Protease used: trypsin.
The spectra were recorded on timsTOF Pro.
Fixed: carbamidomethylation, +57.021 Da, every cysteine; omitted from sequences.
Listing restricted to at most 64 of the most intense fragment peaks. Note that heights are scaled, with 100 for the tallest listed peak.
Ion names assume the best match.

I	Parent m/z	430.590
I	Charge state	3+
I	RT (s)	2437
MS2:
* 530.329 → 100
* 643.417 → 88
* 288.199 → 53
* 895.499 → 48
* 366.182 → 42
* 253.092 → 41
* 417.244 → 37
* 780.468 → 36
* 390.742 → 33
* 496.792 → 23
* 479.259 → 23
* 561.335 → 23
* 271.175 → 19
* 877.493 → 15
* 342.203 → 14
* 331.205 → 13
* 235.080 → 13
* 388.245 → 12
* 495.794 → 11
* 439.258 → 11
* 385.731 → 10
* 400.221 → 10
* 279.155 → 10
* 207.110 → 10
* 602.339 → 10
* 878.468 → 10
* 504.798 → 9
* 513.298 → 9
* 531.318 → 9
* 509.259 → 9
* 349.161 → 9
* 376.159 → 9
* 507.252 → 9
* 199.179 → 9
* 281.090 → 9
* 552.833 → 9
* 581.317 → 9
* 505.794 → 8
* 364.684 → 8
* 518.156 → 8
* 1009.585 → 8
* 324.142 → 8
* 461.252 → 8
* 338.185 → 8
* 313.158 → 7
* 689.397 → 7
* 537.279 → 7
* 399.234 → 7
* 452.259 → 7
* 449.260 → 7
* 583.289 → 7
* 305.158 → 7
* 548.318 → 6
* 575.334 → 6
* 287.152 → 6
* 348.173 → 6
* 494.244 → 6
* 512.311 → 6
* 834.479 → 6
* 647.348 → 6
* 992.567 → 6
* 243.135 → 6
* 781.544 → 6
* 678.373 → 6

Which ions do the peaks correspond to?
mz,ion
288.199,y2
417.244,y3
530.329,y4
643.417,y5
780.468,y6
390.742,y6(2+)
895.499,y7
504.798,y8(2+)
561.335,y9(2+)
647.348,b6
271.175,y2-NH3
399.234,y3-H2O
400.221,y3-NH3
512.311,y4-H2O
513.298,y4-NH3
877.493,y7-H2O
878.468,y7-NH3
495.794,y8-H2O(2+)
552.833,y9-NH3(2+)
243.135,internal-IE
253.092,internal-DH
342.203,internal-LLD
479.259,internal-LLDH
689.397,internal-PLLDHL

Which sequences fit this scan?
  APLLDHLIELR 99%